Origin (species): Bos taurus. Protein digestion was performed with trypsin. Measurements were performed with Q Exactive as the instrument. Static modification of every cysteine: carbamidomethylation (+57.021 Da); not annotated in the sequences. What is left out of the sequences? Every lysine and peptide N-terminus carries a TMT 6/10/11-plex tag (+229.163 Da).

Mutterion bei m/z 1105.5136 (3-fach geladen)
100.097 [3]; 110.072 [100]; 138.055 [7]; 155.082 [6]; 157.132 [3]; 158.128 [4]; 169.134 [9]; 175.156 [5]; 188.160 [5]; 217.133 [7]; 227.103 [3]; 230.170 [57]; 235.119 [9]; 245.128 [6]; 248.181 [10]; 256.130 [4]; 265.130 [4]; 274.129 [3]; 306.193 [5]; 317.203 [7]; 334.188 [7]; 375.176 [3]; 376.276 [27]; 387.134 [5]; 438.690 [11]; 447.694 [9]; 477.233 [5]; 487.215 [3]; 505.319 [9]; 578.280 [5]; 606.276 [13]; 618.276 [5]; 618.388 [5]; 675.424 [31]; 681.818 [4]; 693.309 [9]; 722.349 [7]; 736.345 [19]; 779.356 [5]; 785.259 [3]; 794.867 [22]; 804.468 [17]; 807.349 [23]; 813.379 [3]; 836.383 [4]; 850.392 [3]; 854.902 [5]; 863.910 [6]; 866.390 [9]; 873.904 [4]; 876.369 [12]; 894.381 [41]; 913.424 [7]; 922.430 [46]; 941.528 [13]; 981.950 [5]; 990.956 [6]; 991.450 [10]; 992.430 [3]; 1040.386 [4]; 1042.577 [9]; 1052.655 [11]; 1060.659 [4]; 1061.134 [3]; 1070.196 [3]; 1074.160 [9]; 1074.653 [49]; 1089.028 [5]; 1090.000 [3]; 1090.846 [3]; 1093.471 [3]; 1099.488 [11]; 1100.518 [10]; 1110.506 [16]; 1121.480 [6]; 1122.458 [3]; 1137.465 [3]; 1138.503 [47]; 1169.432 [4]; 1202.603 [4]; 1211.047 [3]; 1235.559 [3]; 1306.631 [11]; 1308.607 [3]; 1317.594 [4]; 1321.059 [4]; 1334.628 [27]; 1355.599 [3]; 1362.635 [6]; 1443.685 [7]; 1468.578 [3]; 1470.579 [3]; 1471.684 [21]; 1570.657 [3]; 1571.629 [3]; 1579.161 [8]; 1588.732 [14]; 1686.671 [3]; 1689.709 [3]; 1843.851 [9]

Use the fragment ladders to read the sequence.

Converting the precursor at m/z 1105.5136 (3+) to neutral mass gives 3313.519 Da.

y ladder from the C-terminus, baseline water + proton = 19.018:
y1 376.276: +357.258 = K(+229.16)
y2 505.319: +129.043 = E
y4 675.424: +170.105 = maybe A + V, or G + L/I; order not shown
y5 804.468: +129.044 = E
y6 941.528: +137.060 = H
y7 1042.577: +101.049 = T
y8 1202.603: +160.026 = C(+57.02)
y9 1362.635: +160.032 = C(+57.02)
y11 1588.732: +226.097 = maybe E + P; order not shown
y 1843.851: +255.119 = a gap, left open
Between the last y ion and the whole peptide (MH+): 1470.68 = a gap, left open

b ions read from the N-terminal end; the starting point is a proton (1.007):
b1 317.203: +316.196 = S with the terminal +229.16
b2 477.233: +160.030 = C(+57.02)
b3 606.276: +129.043 = E
b4 693.309: +87.033 = S
b5 807.349: +114.040 = N
b6 894.381: +87.032 = S
b8 1138.503: +244.122 = maybe F + P, or L/I + M; order not shown
b9 1235.559: +97.056 = P
b10 1334.628: +99.069 = V
b11 1471.684: +137.056 = H

So far the sequence reads SCESNS[gap 244.122]PVH[gap 255.119][gap 226.097]CCTHE[gap 170.105]EK, with masses in place of the unread parts.

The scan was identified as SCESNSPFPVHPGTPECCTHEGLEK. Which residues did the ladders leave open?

PF accounts for the 244.122 gap (calc. 244.121).
PGT accounts for the 255.119 gap (calc. 255.122).
PE accounts for the 226.097 gap (calc. 226.095).
GL accounts for the 170.105 gap (calc. 170.106).
The peptide's calculated mass is 3313.521 Da.

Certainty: very high, 99%
Peak identities:
| m/z | ion |
|---|---|
| 376.276 | y_1 |
| 505.319 | y_2 |
| 675.424 | y_4 |
| 804.468 | y_5 |
| 941.528 | y_6 |
| 1042.577 | y_7 |
| 1202.603 | y_8 |
| 1362.635 | y_9 |
| 681.818 | y_9²⁺ |
| 1588.732 | y_11 |
| 794.867 | y_11²⁺ |
| 873.904 | y_13²⁺ |
| 1843.851 | y_14 |
| 922.430 | y_14²⁺ |
| 990.956 | y_15²⁺ |
| 1089.028 | y_17²⁺ |
| 317.203 | b_1 |
| 477.233 | b_2 |
| 606.276 | b_3 |
| 693.309 | b_4 |
| 807.349 | b_5 |
| 894.381 | b_6 |
| 1138.503 | b_8 |
| 1235.559 | b_9 |
| 1334.628 | b_10 |
| 1471.684 | b_11 |
| 736.345 | b_11²⁺ |
| 813.379 | b_13²⁺ |
| 863.910 | b_14²⁺ |
| 836.383 | y_12-H2O²⁺ |
| 913.424 | y_14-H2O²⁺ |
| 981.950 | y_15-H2O²⁺ |
| 876.369 | b_6-H2O |
| 1121.480 | b_8-NH3 |
| 1317.594 | b_10-NH3 |
| 854.902 | b_14-H2O²⁺ |
| 578.280 | a_3 |
| 779.356 | a_5 |
| 866.390 | a_6 |
| 1110.506 | a_8 |
| 1306.631 | a_10 |
| 1443.685 | a_11 |
| 155.082 | PG internal |
| 217.133 | PF-CO internal |
| 227.103 | PE internal |
| 235.119 | HP internal |
| 245.128 | PF internal |
| 256.130 | PGT internal |
| 334.188 | PVH internal |
| 387.134 | PEC internal |
| 110.072 | immonium H |
| 230.170 | intact tag |
| 991.450 | y_15²⁺ isotope |